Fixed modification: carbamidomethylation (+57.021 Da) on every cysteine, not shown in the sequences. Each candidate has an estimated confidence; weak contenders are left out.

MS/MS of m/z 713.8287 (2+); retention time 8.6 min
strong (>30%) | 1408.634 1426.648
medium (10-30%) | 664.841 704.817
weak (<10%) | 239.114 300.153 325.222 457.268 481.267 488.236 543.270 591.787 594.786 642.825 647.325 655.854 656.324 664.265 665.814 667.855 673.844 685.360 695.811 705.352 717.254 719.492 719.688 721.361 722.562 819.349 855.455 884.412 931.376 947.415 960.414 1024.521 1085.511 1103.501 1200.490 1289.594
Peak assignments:
819.349,y6
947.415,y7
594.786,y9^2+
1289.594,y10
239.114,b2
664.265,y5-18
721.361,y6-98
1085.511,b9-98
543.270,b9-98^2+
591.787,b10-98^2+
664.841,precursor-98^2+
704.817,precursor-18^2+
Sequence: HTLQQHQET(+79.97)PK (0.99)
Modified residues: phosphorylation on T9 | Molecular formula: C57H92N19O22P | Theoretical neutral mass: 1425.6402 Da | Share of listed intensity explained: 23% | Backbone bonds with an ion: 4 of 10 | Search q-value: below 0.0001 | Source protein: FMR1-interacting protein NUFIP2 (NUFIP2, Q7Z417) | Position in protein: 79-89 | Protein's organism: Homo sapiens

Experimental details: The sample was prepared from Homo sapiens. Digested with trypsin.